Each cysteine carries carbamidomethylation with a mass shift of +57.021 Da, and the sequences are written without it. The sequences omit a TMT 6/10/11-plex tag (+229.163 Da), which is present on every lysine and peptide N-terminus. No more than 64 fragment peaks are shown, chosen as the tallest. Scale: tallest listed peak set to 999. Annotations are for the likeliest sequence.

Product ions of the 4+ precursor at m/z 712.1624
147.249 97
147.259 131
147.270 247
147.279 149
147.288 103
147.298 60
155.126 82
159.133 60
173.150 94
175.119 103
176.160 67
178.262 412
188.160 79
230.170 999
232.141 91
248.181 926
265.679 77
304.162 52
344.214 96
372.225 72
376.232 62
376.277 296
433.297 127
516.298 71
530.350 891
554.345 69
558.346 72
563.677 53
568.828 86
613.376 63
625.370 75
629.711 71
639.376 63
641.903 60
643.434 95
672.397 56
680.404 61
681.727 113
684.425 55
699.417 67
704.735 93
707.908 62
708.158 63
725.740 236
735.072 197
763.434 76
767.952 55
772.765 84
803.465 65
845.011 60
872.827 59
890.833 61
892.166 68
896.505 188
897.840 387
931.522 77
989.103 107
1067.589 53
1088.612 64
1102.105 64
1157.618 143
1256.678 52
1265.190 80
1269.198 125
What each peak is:
- 376.277: y(1)
- 433.297: y(2)
- 530.350: y(3)
- 265.679: y(3) 2+
- 643.434: y(4)
- 803.465: y(5)
- 931.522: y(6)
- 1157.618: y(8)
- 344.214: b(1)
- 516.298: b(3)
- 558.346: b(6) 2+
- 845.011: b(9) 2+
- 563.677: b(9) 3+
- 681.727: b(12) 3+
- 1102.105: b(13) 2+
- 735.072: b(13) 3+
- 772.765: b(14) 3+
- 707.908: prec-NH3 4+
- 230.170: cleaved tag
- 708.158: prec-NH3 4+ iso1
Peptide candidates:
- NATIKEESKPEQCLPGK | 99%
Chemical formula: C113[13C]16H217N27[15N]4O37S; Mass error: +0.5 ppm; Cleavages seen: 10 of 16; Observed mass: 2844.620 Da; Order not fixed by the main ion series: A2-T3, I4-E6, E7-K9, P10-E11

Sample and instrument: Species: Cricetulus griseus. Conditions of this sample: tmt channels: CHO-K1-IgG cells, CHL-YN-IgG cells, lung tissue (triplicates); fraction: 12. Proteins were cut into peptides with trypsin. Instrument: Orbitrap Fusion Lumos; fragmentation: HCD.